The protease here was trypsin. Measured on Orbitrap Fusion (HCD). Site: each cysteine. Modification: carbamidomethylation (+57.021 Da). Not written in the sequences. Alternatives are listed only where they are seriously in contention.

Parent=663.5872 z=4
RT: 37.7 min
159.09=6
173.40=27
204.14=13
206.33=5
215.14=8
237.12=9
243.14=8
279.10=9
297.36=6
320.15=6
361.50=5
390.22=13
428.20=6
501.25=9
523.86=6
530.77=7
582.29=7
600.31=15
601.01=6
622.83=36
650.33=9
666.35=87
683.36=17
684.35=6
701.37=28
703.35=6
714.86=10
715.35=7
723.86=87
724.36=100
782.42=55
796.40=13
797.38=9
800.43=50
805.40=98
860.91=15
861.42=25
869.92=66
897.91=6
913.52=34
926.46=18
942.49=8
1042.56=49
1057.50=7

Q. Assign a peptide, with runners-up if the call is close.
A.
- TYVHVTVLEYDSGGPLRNPYWGK: confident

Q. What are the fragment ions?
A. {"204.14": "y2", "390.22": "y3", "650.33": "y5", "622.83": "y11²⁺", "666.35": "y12²⁺", "723.86": "y13²⁺", "805.40": "y14²⁺", "869.92": "y15²⁺", "926.46": "y16²⁺", "501.25": "b4", "600.31": "b5", "701.37": "b6", "800.43": "b7", "913.52": "b8", "1042.56": "b9", "714.86": "y13-H2O²⁺", "715.35": "y13-NH3²⁺", "860.91": "y15-H2O²⁺", "683.36": "b6-H2O", "782.42": "b7-H2O", "237.12": "a2", "215.14": "int(LE-CO)", "243.14": "int(LE)", "279.10": "int(YD)", "159.09": "imm W", "724.36": "y13²⁺ iso1", "861.42": "y15-H2O²⁺ iso1"}

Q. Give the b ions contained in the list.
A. b4, b5, b6, b7, b8 and b9.

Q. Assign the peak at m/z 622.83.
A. It is y11²⁺ at m/z 622.83: the last 11 residues (GGPLRNPYWGK), charge 2+.